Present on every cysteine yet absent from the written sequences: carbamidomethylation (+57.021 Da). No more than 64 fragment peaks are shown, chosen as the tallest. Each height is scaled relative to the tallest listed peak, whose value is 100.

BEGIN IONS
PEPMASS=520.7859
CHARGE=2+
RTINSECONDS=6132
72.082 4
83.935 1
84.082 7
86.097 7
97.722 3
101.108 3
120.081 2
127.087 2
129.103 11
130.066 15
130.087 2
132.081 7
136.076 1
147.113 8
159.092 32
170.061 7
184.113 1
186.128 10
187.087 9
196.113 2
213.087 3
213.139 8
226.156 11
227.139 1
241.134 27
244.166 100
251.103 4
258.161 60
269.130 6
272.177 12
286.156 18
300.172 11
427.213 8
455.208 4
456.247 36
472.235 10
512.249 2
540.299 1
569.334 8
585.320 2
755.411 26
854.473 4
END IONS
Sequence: WVWIPDPK
Conf.: near certain, 99%
Mods: none; Error: +7.8 ppm; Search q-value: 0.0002; Measured neutral mass: 1039.557 Da
Fragment annotation: 244.17 = y2, 258.16 = a2, 456.25 = y4, 159.09 = immonium W, 755.41 = y6, 286.16 = b2, 272.18 = internal WI-CO, 226.16 = y2-H2O, 300.17 = internal WI, 129.10 = y1-H2O, 472.24 = b3, 569.33 = y5, 147.11 = y1, 86.10 = immonium L/I, 84.08 = immonium K-NH3, 72.08 = immonium V, 854.47 = y7, 213.09 = internal PD, 101.11 = immonium K, 512.25 = internal WIPD, 585.32 = b4, 130.09 = y1-NH3, 227.14 = y2-NH3

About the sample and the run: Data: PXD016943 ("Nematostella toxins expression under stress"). Species of origin: Nematostella vectensis. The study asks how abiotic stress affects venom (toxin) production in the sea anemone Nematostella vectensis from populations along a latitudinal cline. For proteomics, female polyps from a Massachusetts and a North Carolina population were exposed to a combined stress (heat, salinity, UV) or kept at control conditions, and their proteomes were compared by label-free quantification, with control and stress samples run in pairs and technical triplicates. The sample: material: whole polyps (3 females pooled); strain: North Carolina population; treatment: control (20 °C, normal conditions). The peptides result from digestion with trypsin. The spectra come from Q Exactive, and fragmentation was by HCD.